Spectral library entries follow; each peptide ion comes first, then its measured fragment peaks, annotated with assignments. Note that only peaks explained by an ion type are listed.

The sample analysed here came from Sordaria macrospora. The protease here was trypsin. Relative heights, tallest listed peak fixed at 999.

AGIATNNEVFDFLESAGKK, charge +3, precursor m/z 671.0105
143.117 73 int(GI-CO)
145.097 29 int(AT-CO)
147.113 39 y1
171.112 41 int(GI)
173.092 29 int(AT)
185.129 30 int(IA)
214.155 24 a3
216.098 66 int(TN)
229.094 67 int(NN)
242.150 266 b3
244.093 62 int(NE)
263.103 61 int(FD)
285.191 25 a4
313.187 43 b4
330.140 33 int(TNN)
332.228 71 y3
343.159 49 int(NEV)
358.135 85 int(NNE)
401.177 20 int(ATNN)
403.266 51 y4
410.173 18 int(FDF)
440.250 36 y8 2+
457.204 32 int(NNEV)
459.182 78 int(TNNE)
490.298 201 y5
571.297 40 y10 2+
601.329 47 y6-H2O
619.340 203 y6
732.425 203 y7
742.373 81 y13 2+
753.346 40 b8-H2O
790.879 53 y14-NH3 2+
799.399 106 y14 2+
849.922 141 y15 2+
879.493 257 y8
885.435 167 y16 2+
994.521 359 y9
1123.572 55 y10-H2O
1132.524 20 b11
1141.589 999 y10
1240.658 424 y11
1369.694 149 y12
1483.730 108 y13
1751.867 179 y16-H2O
Certainty: confident, 99%

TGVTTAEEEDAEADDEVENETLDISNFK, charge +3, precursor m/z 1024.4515
226.082 65 int(EN-H2O)
229.118 84 int(EV)
231.061 63 int(DD)
244.093 102 int(EN)
245.076 174 int(ED)
258.145 70 b3
294.181 227 y2
302.098 106 int(ADD)
316.114 56 int(EDA)
330.166 56 int(TLD)
341.181 59 b4-H2O
359.190 109 b4
360.103 126 int(DDE)
391.196 68 y3-NH3
408.224 248 y3
442.228 61 b5-H2O
460.240 48 b5
478.232 48 y4-NH3
495.256 999 y4
513.267 107 b6-H2O
531.276 77 b6
608.340 421 y5
642.309 99 b7-H2O
660.319 110 b7
723.368 659 y6
771.346 68 b8-H2O
789.357 123 b8
836.451 405 y7
900.386 57 b9-H2O
918.404 97 b9
937.497 704 y8
1015.413 51 b10-H2O
1033.429 220 b10
1048.520 52 y9-H2O
1066.545 338 y9
1086.455 158 b11-H2O
1104.475 169 b11
1163.563 93 y10-NH3
1180.585 591 y10
1233.504 192 b12
1291.615 108 y11-H2O
1292.599 255 y11-NH3
1304.538 78 b13
1309.631 429 y11
1391.653 54 y12-NH3
1408.692 183 y12
1419.569 49 b14
Certainty: confident, 99%

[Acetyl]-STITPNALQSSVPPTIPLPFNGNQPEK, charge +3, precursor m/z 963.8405
199.106 18 int(TP)
211.144 35 int(IP)
212.102 51 int(PN)
213.087 83 b2-H2O
215.138 56 int(TI)
227.102 22 int(PE)
231.097 42 b2
278.150 60 int(PPT-H2O)
283.139 134 int(PNA)
296.161 74 int(PPT)
316.186 118 a3
326.171 123 b3-H2O
344.181 204 b3
373.207 124 y3
384.187 32 int(TPNA)
396.223 101 int(PNAL)
445.229 296 b4
524.282 166 int(PNALQ)
611.314 68 int(PNALQS)
619.382 88 int(PPTIPL)
658.287 35 int(PFNGNQ)
672.328 30 y6
727.361 147 b7
786.370 53 y7
822.428 21 b8-H2O
840.435 57 b8
1013.466 50 y9-NH3
1030.496 476 y9
1055.533 30 b10
1143.571 18 y10
1223.592 84 y11-NH3
1240.631 874 y11
1353.706 48 y12
1454.748 40 y13
1551.790 70 y14
1631.825 25 y15-NH3
1648.863 999 y15
Certainty: confident, 99%

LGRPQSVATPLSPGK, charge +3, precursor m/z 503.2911
129.102 96 y1-H2O
130.086 43 y1-NH3
145.097 26 int(AT-CO)
147.113 86 y1
171.112 41 b2
173.092 62 int(AT)
183.149 54 int(PL-CO)
204.133 61 y2
211.144 38 int(PL)
226.119 32 int(PQ)
283.176 44 y3-H2O
298.174 61 int(PLS)
301.186 581 y3
311.669 25 b6-NH3 2+
320.180 80 b6 2+
327.213 49 b3
350.203 23 y7 2+
360.711 56 b7-H2O 2+
361.202 23 b7-NH3 2+
369.717 72 b7 2+
370.209 54 y4-H2O
376.717 26 y8-H2O 2+
388.218 311 y4
405.234 58 b8 2+
452.247 36 int(PLSPG)
455.759 23 b9 2+
470.257 33 y10-NH3 2+
495.276 27 b10-H2O 2+
497.287 38 precursor-H2O 3+
501.301 95 y5
552.324 79 b5
580.345 49 y6-H2O
598.355 999 y6
611.362 75 a6
621.345 302 b6-H2O
639.357 354 b6
688.880 34 y14-H2O 2+
697.886 35 y14 2+
699.403 172 y7
710.429 476 a7
738.425 247 b7
752.431 113 y8-H2O
770.440 232 y8
781.464 138 a8
809.460 314 b8
882.513 84 a9
910.510 94 b9
Certainty: confident, 99%